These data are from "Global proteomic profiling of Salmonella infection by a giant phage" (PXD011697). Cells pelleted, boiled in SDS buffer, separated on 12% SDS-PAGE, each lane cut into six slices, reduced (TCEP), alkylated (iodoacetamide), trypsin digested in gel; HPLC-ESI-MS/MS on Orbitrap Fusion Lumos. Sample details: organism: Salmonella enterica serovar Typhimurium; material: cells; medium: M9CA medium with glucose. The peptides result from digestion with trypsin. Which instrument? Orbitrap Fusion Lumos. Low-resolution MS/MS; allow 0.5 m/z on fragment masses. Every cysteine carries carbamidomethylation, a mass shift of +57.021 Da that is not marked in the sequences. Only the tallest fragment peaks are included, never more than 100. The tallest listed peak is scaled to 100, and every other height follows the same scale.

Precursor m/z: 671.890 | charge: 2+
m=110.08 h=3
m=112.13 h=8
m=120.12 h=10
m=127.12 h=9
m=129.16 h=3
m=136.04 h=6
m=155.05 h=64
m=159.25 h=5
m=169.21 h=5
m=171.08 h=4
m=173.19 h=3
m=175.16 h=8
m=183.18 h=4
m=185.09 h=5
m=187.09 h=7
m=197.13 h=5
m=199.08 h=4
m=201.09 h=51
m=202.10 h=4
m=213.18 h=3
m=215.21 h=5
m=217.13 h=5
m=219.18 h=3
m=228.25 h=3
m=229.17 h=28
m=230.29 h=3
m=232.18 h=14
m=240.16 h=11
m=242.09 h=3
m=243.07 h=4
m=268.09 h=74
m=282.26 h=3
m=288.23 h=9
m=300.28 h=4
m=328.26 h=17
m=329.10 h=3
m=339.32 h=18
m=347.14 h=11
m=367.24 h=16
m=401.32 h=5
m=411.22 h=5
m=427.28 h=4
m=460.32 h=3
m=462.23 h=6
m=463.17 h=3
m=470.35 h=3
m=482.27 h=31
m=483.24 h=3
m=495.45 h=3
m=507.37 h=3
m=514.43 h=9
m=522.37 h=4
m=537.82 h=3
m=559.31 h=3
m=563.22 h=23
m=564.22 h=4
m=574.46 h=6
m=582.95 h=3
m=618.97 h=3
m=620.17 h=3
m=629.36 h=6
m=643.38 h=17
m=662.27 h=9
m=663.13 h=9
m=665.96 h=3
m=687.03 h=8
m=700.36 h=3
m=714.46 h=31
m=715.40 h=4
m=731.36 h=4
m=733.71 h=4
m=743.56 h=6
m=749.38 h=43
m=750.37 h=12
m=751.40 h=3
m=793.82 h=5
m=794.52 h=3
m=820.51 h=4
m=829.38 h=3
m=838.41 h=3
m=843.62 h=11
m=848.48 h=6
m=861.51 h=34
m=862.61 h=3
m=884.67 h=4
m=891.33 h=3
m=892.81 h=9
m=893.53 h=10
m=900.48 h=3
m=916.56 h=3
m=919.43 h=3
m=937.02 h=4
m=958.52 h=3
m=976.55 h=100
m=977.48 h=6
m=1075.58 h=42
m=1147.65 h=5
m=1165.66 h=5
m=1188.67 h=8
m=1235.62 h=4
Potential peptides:
#1 [+26.0157]-AGLVDFAELLLR: strong
Mods: an acetaldehyde adduct on the N-terminus; Monoisotopic mass: 1341.7656 Da; Observed mass: 1341.765 Da; Stretches of unproven order: A1-G2
Interpreted peaks: imm. F 120.12; a2 127.12; b2 155.05; y1 175.16; a3 240.16; b3 268.09; y2 288.23; a4 339.32; b4 367.24; y3 401.32; b5 482.27; b5 isotope 483.24; y4 514.43; b6 629.36; y5 643.38; b7 700.36; y6 714.46; y6 isotope 715.40; b8 829.38; y7 861.51; y7 isotope 862.61; y8-H2O 958.52; y8 976.55; y8 isotope 977.48; y9 1075.58; y10 1188.67